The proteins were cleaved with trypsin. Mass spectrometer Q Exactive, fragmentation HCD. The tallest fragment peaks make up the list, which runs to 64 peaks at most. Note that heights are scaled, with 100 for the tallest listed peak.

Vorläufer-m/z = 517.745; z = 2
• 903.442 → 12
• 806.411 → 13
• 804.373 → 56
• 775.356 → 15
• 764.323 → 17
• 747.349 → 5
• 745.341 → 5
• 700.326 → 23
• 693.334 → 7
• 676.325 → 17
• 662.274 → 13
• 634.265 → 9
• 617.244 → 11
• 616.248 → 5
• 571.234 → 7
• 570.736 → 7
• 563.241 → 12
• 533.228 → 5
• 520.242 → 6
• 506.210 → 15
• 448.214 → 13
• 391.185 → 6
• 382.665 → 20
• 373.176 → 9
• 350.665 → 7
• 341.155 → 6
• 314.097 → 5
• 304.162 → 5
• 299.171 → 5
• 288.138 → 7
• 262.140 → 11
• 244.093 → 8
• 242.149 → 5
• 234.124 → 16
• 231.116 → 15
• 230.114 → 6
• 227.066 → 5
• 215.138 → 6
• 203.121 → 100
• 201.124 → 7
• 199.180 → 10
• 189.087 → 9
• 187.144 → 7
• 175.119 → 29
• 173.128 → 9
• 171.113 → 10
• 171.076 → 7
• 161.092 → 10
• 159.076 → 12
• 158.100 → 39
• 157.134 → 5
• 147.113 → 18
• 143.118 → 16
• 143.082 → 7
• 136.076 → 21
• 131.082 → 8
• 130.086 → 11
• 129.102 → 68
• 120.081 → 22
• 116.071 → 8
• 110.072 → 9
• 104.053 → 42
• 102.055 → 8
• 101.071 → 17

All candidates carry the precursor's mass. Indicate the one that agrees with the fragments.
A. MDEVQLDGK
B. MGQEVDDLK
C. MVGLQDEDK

MVGLQDEDK, choice C. Matched b and y ions by option: 2 for A, 2 for B and 10 for C.

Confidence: confident, 99%
Peak annotations: 101.071 imm. Q, 102.055 imm. E, 104.053 imm. M, 129.102 y1-H2O, 130.086 y1-NH3, 147.113 y1, 203.121 a2, 231.116 b2, 262.140 y2, 288.138 b3, 299.171 GLQ internal, 373.176 y3-H2O, 391.185 y3, 506.210 y4, 617.244 y5-NH3, 634.265 y5, 747.349 y6, 804.373 y7, 903.442 y8